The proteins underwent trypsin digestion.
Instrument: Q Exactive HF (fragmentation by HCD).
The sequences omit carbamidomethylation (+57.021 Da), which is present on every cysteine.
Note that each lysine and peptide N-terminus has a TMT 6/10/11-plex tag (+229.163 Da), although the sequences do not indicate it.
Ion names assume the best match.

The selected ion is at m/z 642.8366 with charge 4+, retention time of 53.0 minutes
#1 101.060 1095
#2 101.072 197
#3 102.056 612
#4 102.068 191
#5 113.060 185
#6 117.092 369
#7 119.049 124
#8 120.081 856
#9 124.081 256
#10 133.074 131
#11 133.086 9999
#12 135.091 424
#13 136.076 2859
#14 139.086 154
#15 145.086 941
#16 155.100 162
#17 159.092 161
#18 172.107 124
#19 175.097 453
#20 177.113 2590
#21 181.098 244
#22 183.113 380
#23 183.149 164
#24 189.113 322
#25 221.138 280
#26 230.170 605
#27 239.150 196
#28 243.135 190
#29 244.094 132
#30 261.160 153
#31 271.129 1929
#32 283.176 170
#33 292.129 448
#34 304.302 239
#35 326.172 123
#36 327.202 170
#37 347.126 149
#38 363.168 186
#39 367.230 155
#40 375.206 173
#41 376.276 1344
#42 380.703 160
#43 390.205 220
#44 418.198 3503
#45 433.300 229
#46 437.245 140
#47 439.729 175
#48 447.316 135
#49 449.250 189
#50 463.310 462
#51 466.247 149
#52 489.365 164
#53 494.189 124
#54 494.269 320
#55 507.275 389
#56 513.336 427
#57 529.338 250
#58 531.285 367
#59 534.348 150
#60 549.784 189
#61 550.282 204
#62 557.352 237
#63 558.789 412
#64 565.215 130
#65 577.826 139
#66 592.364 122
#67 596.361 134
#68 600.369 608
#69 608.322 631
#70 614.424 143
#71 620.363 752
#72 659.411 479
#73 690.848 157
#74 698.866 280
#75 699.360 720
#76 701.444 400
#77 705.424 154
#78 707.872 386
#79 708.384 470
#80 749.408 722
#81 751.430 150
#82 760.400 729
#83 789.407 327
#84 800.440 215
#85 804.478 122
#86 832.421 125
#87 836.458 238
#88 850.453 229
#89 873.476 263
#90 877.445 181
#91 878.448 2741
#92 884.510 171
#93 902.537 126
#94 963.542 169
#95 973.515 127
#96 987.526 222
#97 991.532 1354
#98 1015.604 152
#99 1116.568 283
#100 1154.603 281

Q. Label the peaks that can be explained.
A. [(376.276, "y1+ +K"), (513.336, "y2+ +H"), (600.369, "y3+ +S"), (760.400, "y4+ +C"), (380.703, "y4++"), (873.476, "y5+ +L"), (437.245, "y5++"), (987.526, "y6+ +N"), (494.269, "y6++"), (1116.568, "y7+ +E"), (558.789, "y7++"), (608.322, "y8++ +V"), (707.872, "y10++ +QA"), (789.407, "y11++ +Y"), (507.275, "b2+ +YN"), (620.363, "b3+ +L"), (749.408, "b4+ +E"), (878.448, "b5+ +E"), (991.532, "b6+ +L"), (1154.603, "b7+ +Y"), (549.784, "y7-H2O++"), (698.866, "y10-H2O++"), (699.360, "y10-NH3++"), (973.515, "b6-H2O+"), (592.364, "a3+"), (850.453, "a5+"), (963.542, "a6+"), (363.168, "int(YQA)"), (101.072, "imm. Q"), (102.056, "imm. E"), (136.076, "imm. Y"), (230.170, "tag ion"), (550.282, "y7-H2O++ isotope")]

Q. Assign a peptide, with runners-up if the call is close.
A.
- YNLEELYQAVENLCSHK, probability 0.99